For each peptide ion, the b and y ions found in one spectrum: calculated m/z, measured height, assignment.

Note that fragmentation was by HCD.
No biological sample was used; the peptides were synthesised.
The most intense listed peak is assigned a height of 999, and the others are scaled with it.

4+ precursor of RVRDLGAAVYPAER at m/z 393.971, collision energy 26
#1 175.119=178 <y1>
#2 236.629=342 <y4 2+>
#3 264.156=88 <b4 2+>
#4 304.162=68 <y2>
#5 318.161=27 <y5 2+>
#6 320.698=5 <b5 2+>
#7 349.209=16 <b6 2+>
#8 375.199=252 <y3>
#9 384.727=101 <b7 2+>
#10 420.246=801 <b8 2+>
#11 469.780=966 <b9 2+>
#12 472.251=999 <y4>
#13 527.305=16 <b4>
#14 551.312=138 <b10 2+>
#15 635.315=46 <y5>
#16 839.485=51 <b8>
#17 938.553=12 <b9>

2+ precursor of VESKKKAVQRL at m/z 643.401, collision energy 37
#1 229.118=285 <b2>
#2 485.830=244 <y8 2+>
#3 515.330=257 <y4>
#4 529.346=445 <y9 2+>
#5 586.367=691 <y5>
#6 714.462=985 <y6>
#7 842.557=999 <y7>
#8 1057.684=293 <y9>

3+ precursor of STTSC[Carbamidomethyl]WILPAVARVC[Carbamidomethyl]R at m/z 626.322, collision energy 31
#1 175.119=59 <y1>
#2 189.087=101 <b2>
#3 464.761=300 <y8 2+>
#4 521.303=434 <y9 2+>
#5 577.845=710 <y10 2+>
#6 670.885=999 <y11 2+>
#7 750.900=569 <y12 2+>
#8 794.416=732 <y13 2+>
#9 844.940=496 <y14 2+>
#10 928.515=102 <y8>
#11 1041.599=18 <y9>

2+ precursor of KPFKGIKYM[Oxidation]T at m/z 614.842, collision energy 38
#1 120.066=420 <y1>
#2 226.155=915 <b2>
#3 267.101=721 <y2>
#4 373.223=999 <b3>
#5 400.263=131 <b7 2+>
#6 428.733=156 <y7 2+>
#7 430.164=314 <y3>
#8 481.795=81 <b8 2+>
#9 501.318=213 <b4>
#10 550.794=390 <y9 2+>
#11 555.312=155 <b9 2+>
#12 558.259=723 <y4>
#13 558.340=100 <b5>
#14 671.424=612 <b6>
#15 728.365=689 <y6>
#16 799.519=182 <b7>
#17 856.460=538 <y7>
#18 962.582=178 <b8>
#19 1003.528=393 <y8>
#20 1100.581=330 <y9>

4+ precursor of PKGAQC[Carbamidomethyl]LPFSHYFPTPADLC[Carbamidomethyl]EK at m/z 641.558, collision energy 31
#1 147.113=97 <y1>
#2 226.155=124 <b2>
#3 276.155=44 <y2>
#4 321.655=87 <b6 2+>
#5 378.197=90 <b7 2+>
#6 416.697=818 <y7 2+>
#7 436.186=184 <y3>
#8 462.892=58 <b12 3+>
#9 482.272=45 <b5>
#10 549.270=198 <y4>
#11 612.303=129 <b11 2+>
#12 664.297=317 <y5>
#13 693.835=359 <b12 2+>
#14 735.334=310 <y6>
#15 755.387=203 <b7>
#16 767.369=900 <b13 2+>
#17 832.387=999 <y7>
#18 852.440=61 <b8>
#19 866.419=204 <b15 2+>
#20 904.919=229 <y15 2+>
#21 933.435=49 <y8>
#22 1030.487=123 <y9>
#23 1177.556=47 <y10>

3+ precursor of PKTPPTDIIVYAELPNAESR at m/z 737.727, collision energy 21
#1 175.119=32 <y1>
#2 226.155=41 <b2>
#3 262.151=29 <y2>
#4 337.167=84 <y6 2+>
#5 393.709=42 <y7 2+>
#6 482.279=52 <b9 2+>
#7 531.813=121 <b10 2+>
#8 575.280=38 <y10 2+>
#9 613.345=80 <b11 2+>
#10 624.815=40 <y11 2+>
#11 648.864=153 <b12 2+>
#12 673.326=999 <y6>
#13 713.385=398 <b13 2+>
#14 737.383=48 <b7>
#15 769.927=317 <b14 2+>
#16 786.410=187 <y7>
#17 850.467=39 <b8>
#18 910.993=28 <b17 2+>
#19 915.453=263 <y8>
#20 986.490=179 <y9>
#21 993.513=34 <y18 2+>
#22 1062.619=70 <b10>
#23 1149.553=149 <y10>
#24 1425.762=45 <b13>
#25 1538.846=31 <b14>

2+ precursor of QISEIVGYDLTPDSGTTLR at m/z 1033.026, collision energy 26
#1 175.119=35 <y1>
#2 242.150=181 <b2>
#3 329.182=32 <b3>
#4 458.225=232 <b4>
#5 547.320=30 <y5>
#6 571.309=338 <b5>
#7 634.352=162 <y6>
#8 670.377=237 <b6>
#9 727.398=90 <b7>
#10 846.432=999 <y8>
#11 890.462=104 <b8>
#12 912.455=27 <y17 2+>
#13 947.479=384 <y9>
#14 1005.489=89 <b9>
#15 1060.563=243 <y10>
#16 1118.573=93 <b10>
#17 1175.590=509 <y11>
#18 1219.620=157 <b11>
#19 1338.654=222 <y12>
#20 1395.675=846 <y13>
#21 1494.743=357 <y14>
#22 1607.828=61 <y15>

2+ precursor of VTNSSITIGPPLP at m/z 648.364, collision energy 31
#1 116.071=999 <y1>
#2 201.123=145 <b2>
#3 229.155=36 <y2>
#4 315.166=30 <b3>
#5 326.207=93 <y3>
#6 402.198=71 <b4>
#7 423.260=415 <y4>
#8 480.282=226 <y5>
#9 489.230=43 <b5>
#10 593.366=46 <y6>
#11 602.314=46 <b6>
#12 694.413=85 <y7>
#13 703.362=58 <b7>
#14 816.446=25 <b8>
#15 873.468=139 <b9>
#16 970.520=59 <b10>
#17 1067.573=17 <b11>
#18 1180.657=16 <b12>

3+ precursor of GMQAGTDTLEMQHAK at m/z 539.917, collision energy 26
#1 147.113=313 <y1>
#2 189.069=212 <b2>
#3 218.150=39 <y2>
#4 317.128=234 <b3>
#5 355.209=63 <y3>
#6 388.165=49 <b4>
#7 483.267=39 <y4>
#8 536.758=206 <y9 2+>
#9 587.282=144 <y10 2+>
#10 614.308=166 <y5>
#11 615.793=634 <y11 2+>
#12 651.311=999 <y12 2+>
#13 715.341=527 <y13 2+>
#14 743.350=337 <y6>
#15 856.435=66 <y7>
#16 957.482=55 <y8>

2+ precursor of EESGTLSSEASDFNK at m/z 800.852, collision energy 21
#1 147.113=66 <y1>
#2 259.092=195 <b2>
#3 261.156=135 <y2>
#4 346.124=61 <b3>
#5 403.146=26 <b4>
#6 408.224=111 <y3>
#7 504.194=110 <b5>
#8 523.251=134 <y4>
#9 549.259=7 <y10 2+>
#10 599.783=23 <y11 2+>
#11 610.283=263 <y5>
#12 617.278=183 <b6>
#13 628.294=29 <y12 2+>
#14 671.810=285 <y13 2+>
#15 681.320=253 <y6>
#16 704.310=80 <b7>
#17 736.331=30 <y14 2+>
#18 810.363=184 <y7>
#19 897.395=473 <y8>
#20 920.384=37 <b9>
#21 984.427=999 <y9>
#22 991.421=40 <b10>
#23 1078.453=21 <b11>
#24 1097.511=380 <y10>
#25 1193.480=34 <b12>
#26 1198.559=88 <y11>
#27 1255.580=108 <y12>
#28 1340.549=18 <b13>
#29 1342.612=223 <y13>
#30 1454.592=19 <b14>

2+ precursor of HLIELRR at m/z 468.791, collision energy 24
#1 175.119=999 <y1>
#2 251.150=923 <b2>
#3 331.220=56 <y2>
#4 343.719=56 <y5 2+>
#5 364.234=154 <b3>
#6 400.261=265 <y6 2+>
#7 444.304=310 <y3>
#8 493.277=223 <b4>
#9 573.347=256 <y4>
#10 606.361=49 <b5>
#11 686.431=988 <y5>
#12 762.462=623 <b6>
#13 799.515=263 <y6>

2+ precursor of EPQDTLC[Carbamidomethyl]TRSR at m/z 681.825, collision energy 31
#1 175.119=79 <y1>
#2 262.151=55 <y2>
#3 447.235=506 <y7 2+>
#4 568.777=24 <y9 2+>
#5 617.304=999 <y10 2+>
#6 679.330=24 <y5>
#7 893.462=24 <y7>
#8 1008.489=19 <y8>
#9 1188.531=19 <b10>

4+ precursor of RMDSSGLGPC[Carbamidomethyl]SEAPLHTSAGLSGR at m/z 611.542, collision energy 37
#1 175.119=114 <y1>
#2 232.140=41 <y2>
#3 288.149=32 <b2>
#4 319.172=71 <y3>
#5 402.687=27 <b8 2+>
#6 403.176=162 <b3>
#7 443.230=310 <y9 2+>
#8 451.213=20 <b9 2+>
#9 489.278=161 <y5>
#10 547.267=88 <y16 3+>
#11 548.299=359 <y11 2+>
#12 560.315=142 <y6>
#13 577.240=75 <b5>
#14 583.817=250 <y12 2+>
#15 634.261=999 <b6>
#16 647.347=456 <y7>
#17 648.339=158 <y13 2+>
#18 691.855=263 <y14 2+>
#19 719.339=610 <y22 3+>
#20 747.345=454 <b7>
#21 748.395=705 <y8>
#22 771.870=184 <y15 2+>
#23 804.367=771 <b8>
#24 820.396=70 <y16 2+>
#25 848.907=50 <y17 2+>
#26 885.454=248 <y9>
#27 998.538=68 <y10>
#28 1095.591=338 <y11>
#29 1166.628=71 <y12>

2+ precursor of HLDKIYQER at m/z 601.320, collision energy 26
#1 175.119=124 <y1>
#2 251.150=671 <b2>
#3 366.177=151 <b3>
#4 494.272=28 <b4>
#5 532.790=214 <y8 2+>
#6 595.283=198 <y4>
#7 607.356=69 <b5>
#8 708.367=146 <y5>
#9 836.462=257 <y6>
#10 951.489=999 <y7>
#11 1027.521=74 <b8>
#12 1064.573=250 <y8>